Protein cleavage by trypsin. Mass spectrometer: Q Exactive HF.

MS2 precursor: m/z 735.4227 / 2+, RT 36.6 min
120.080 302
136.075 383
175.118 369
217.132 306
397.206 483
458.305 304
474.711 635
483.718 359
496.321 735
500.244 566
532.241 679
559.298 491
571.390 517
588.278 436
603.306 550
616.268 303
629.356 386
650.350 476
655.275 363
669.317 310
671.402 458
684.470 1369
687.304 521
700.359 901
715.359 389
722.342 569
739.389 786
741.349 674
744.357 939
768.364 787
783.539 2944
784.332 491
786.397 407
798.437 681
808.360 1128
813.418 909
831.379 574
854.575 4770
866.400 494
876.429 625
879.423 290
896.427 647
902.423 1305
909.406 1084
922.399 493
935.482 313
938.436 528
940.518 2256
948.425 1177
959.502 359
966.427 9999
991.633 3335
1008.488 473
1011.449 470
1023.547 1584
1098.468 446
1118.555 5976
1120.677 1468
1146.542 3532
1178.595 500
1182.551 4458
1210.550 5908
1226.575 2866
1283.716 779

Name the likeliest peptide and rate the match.
SVYEHAVILGIIR
Estimated confidence: almost certain, 99%

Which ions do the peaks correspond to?
854.58 = y8; 991.63 = y9; 783.54 = y7; 1120.68 = y10; 684.47 = y6; 768.36 = b7-18; 496.32 = y9^2; 687.30 = b6; 571.39 = y5; 136.08 = immonium Y; 175.12 = y1; 458.31 = y4; 616.27 = b5

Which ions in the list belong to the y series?
y1, y4, y5, y6, y7, y8, y9 and y10.

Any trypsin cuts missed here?
No missed cleavages.